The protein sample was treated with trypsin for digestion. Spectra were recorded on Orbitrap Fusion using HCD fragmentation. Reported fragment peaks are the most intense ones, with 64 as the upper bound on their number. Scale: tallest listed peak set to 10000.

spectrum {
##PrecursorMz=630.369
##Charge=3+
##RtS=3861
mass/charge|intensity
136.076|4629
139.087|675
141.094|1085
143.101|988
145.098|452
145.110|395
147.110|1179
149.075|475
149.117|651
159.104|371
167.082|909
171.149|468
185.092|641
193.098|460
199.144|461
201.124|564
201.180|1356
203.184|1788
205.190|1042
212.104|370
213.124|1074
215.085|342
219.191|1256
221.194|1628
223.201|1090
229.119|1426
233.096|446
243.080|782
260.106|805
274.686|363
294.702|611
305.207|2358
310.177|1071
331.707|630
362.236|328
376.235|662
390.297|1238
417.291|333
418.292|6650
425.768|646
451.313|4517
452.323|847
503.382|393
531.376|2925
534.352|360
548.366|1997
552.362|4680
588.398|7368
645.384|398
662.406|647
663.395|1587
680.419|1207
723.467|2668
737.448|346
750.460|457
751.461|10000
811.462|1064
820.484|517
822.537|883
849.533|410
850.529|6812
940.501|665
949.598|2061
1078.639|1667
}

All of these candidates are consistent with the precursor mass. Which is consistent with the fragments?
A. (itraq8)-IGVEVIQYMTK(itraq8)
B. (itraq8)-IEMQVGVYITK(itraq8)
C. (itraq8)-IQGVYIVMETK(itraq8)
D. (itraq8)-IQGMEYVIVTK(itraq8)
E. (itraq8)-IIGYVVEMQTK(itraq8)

E

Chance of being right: 99%
Peaks accounted for: imm. Y = 136.076; int. VV-28 = 171.149; int. VV = 199.144; int. VE-28 = 201.124; int. VE = 229.119; int. MQ = 260.106; y3-18^2+ = 331.707; a1 = 390.297; b1 = 418.292; y1 = 451.313; a2 = 503.382; b2 = 531.376; y2-18 = 534.352; y2 = 552.362; b3 = 588.398; y3-18 = 662.406; y3-17 = 663.395; y3 = 680.419; a4 = 723.467; b4 = 751.461; y4 = 811.462; a5 = 822.537; b5 = 850.529; y5 = 940.501; b6 = 949.598; b7 = 1078.639